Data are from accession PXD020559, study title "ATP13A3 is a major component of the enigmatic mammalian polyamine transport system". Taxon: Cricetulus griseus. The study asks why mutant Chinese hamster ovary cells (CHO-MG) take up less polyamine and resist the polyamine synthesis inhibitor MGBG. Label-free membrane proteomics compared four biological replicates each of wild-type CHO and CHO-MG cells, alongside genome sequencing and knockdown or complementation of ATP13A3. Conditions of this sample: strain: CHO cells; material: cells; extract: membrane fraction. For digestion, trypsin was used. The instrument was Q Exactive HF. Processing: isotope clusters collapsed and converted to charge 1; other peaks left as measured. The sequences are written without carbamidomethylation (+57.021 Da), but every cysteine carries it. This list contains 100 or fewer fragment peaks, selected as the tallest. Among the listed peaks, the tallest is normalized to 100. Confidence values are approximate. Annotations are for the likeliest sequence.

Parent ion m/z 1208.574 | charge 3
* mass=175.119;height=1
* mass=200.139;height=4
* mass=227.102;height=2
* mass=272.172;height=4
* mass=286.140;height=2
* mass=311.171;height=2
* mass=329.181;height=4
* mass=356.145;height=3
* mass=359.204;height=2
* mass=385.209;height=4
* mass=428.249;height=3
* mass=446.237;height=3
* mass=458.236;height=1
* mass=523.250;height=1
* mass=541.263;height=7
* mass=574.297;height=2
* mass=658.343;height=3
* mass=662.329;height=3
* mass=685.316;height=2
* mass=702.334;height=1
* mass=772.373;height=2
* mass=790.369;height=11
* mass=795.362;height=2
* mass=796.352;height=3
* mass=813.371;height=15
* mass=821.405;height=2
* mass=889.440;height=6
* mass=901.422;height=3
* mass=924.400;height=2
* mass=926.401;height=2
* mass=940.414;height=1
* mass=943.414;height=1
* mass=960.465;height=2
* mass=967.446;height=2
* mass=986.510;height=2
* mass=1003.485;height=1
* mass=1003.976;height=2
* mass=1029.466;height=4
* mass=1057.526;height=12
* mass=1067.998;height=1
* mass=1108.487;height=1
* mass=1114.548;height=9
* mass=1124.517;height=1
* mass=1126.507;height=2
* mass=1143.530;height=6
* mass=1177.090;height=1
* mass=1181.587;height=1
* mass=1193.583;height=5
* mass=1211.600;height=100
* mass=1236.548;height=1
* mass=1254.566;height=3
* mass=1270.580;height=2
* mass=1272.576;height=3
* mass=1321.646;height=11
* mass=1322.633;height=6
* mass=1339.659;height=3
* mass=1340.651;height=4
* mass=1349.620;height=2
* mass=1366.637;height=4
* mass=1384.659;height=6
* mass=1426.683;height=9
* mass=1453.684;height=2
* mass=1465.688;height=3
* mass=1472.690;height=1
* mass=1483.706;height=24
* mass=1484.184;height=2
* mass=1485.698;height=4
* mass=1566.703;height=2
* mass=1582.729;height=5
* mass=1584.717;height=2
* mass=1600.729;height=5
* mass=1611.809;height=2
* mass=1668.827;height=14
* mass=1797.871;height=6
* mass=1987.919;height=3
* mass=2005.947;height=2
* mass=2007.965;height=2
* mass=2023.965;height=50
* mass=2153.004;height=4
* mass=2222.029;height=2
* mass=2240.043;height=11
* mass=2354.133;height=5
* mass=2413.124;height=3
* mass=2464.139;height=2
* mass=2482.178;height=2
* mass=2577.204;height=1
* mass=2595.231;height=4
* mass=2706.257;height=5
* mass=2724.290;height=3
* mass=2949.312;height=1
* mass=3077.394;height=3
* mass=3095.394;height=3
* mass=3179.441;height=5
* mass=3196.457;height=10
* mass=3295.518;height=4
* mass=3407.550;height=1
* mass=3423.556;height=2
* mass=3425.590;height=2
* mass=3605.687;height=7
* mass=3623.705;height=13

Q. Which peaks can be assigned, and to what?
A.
* 175.119 = y1
* 200.139 = b2
* 227.102 = internal EP
* 272.172 = y2
* 311.171 = b3-H2O
* 329.181 = b3
* 356.145 = internal EPE
* 359.204 = y3
* 428.249 = b4
* 446.237 = y4
* 541.263 = internal PEEGK
* 574.297 = y5
* 658.343 = b6
* 772.373 = b7
* 790.369 = y7
* 889.440 = y8
* 901.422 = b8
* 960.465 = y9
* 1003.485 = y20-H2O++
* 1003.976 = y20-NH3++
* 1057.526 = y10
* 1067.998 = y21-H2O++
* 1114.548 = y11
* 1126.507 = b10-NH3
* 1143.530 = b10
* 1193.583 = y12-H2O
* 1211.600 = y12
* 1254.566 = b11-NH3
* 1321.646 = y13-H2O
* 1322.633 = y13-NH3
* 1339.659 = y13
* 1340.651 = y13 isotope
* 1384.659 = b12
* 1426.683 = y14
* 1453.684 = b13-H2O
* 1465.688 = y15-H2O
* 1483.706 = y15
* 1582.729 = b14-H2O
* 1600.729 = b14
* 1611.809 = y16
* 1668.827 = y17
* 1797.871 = y18
* 2005.947 = y20-H2O
* 2023.965 = y20
* 2153.004 = y21
* 2222.029 = y22-H2O
* 2240.043 = y22
* 2413.124 = b22
* 2464.139 = y24-NH3
* 2577.204 = y25-H2O
* 2595.231 = y25
* 2706.257 = y26-NH3
* 2949.312 = y28-NH3
* 3077.394 = y29-H2O
* 3095.394 = y29
* 3179.441 = y30-NH3
* 3196.457 = y30
* 3295.518 = y31
* 3407.550 = y32-NH3
* 3623.705 = parent

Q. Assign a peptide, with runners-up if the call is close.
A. AKEVTENEQNQLSEPEEGKGSQPGPAVESQSSPR
ID confidence: 99%